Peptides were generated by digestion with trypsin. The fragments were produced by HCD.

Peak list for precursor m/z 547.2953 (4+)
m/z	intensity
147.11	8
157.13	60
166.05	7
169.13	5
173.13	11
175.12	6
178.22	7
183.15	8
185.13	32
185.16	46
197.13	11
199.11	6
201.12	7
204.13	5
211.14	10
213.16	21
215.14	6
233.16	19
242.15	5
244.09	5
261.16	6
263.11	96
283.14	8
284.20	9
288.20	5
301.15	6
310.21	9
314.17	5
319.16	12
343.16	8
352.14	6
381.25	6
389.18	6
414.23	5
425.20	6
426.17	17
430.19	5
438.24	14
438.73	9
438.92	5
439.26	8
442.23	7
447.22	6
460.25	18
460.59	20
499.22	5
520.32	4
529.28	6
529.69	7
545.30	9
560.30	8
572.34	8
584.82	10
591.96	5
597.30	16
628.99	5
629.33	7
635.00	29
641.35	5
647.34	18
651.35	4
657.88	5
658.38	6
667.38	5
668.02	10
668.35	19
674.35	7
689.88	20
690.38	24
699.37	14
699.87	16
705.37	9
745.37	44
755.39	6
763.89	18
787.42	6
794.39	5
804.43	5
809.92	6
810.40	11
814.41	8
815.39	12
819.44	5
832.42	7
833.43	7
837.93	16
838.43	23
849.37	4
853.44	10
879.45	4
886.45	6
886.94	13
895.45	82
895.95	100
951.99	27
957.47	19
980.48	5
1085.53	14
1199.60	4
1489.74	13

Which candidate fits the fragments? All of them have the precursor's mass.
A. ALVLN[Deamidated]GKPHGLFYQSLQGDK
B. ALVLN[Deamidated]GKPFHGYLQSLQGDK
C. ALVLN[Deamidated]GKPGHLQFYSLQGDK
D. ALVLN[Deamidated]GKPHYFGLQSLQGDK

C - ALVLN[Deamidated]GKPGHLQFYSLQGDK. Matches among the b and y ions: 16 for A, 15 for B, 18 for C and 15 for D.

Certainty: 85%
Assignments: 147.11 -> y1, 157.13 -> a2, 185.13 -> b2, 284.20 -> b3, 301.15 -> y3-H2O, 319.16 -> y3, 414.23 -> int(LN[Deamidated]GK), 430.19 -> y4-NH3, 447.22 -> y4, 560.30 -> y5, 597.30 -> y16+++, 629.33 -> y6-H2O, 635.00 -> y17+++, 647.34 -> y6, 668.02 -> y18+++, 668.35 -> y18+++ iso1, 745.37 -> y13++, 810.40 -> y7, 837.93 -> y15++, 838.43 -> y15++ iso1, 886.45 -> y16-H2O++, 886.94 -> y16-NH3++, 895.45 -> y16++, 895.95 -> y16++ iso1, 951.99 -> y17++, 957.47 -> y8, 1085.53 -> y9, 1489.74 -> y13